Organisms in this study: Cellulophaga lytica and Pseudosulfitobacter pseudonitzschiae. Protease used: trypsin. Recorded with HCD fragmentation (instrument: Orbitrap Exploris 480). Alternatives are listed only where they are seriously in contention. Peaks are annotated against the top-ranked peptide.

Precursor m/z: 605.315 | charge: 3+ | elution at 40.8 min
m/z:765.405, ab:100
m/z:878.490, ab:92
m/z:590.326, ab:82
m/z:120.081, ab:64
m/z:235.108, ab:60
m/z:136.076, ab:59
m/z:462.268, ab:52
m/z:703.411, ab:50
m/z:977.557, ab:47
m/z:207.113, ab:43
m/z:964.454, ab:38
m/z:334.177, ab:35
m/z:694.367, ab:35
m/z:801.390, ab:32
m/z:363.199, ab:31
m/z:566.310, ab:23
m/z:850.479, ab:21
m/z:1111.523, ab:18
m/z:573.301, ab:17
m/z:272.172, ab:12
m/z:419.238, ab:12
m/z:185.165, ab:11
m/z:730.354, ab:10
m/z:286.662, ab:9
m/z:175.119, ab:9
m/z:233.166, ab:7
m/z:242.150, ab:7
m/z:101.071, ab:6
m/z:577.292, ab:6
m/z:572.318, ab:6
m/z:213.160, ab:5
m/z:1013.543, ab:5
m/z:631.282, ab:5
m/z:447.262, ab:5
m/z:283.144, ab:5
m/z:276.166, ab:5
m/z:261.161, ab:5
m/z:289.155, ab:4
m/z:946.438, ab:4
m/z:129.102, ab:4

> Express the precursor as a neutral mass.
1812.923 Da, obtained as 3 × (m/z − 1.00728).

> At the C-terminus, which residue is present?
Arginine, symbol R.

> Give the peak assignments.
{"y1": 175.12, "y2": 276.17, "y3": 363.20, "y4": 462.27, "y5": 590.33, "y6": 703.41, "y7": 850.48, "y8": 1013.54, "b6": 631.28, "b7": 730.35, "b8": 801.39, "b9": 964.45, "b10": 1111.52, "y5-H2O": 572.32, "y5-NH3": 573.30, "y5-H2O++": 286.66, "b9-H2O": 946.44, "int AY-CO": 207.11, "int FL-CO": 233.17, "int AY": 235.11, "int LQ": 242.15, "int FL": 261.16, "int VAY": 334.18, "Q immonium": 101.07, "F immonium": 120.08, "Y immonium": 136.08}

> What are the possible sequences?
GGSWKDVAYFLQVSTR
How sure: secure

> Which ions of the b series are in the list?
b6, b7, b8, b9 and b10.

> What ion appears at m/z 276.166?
The identity of the m/z 276.166 peak is y2: the last 2 residues (TR), charge 1+.

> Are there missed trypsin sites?
1: after K5.

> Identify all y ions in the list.
y1, y2, y3, y4, y5, y6, y7 and y8.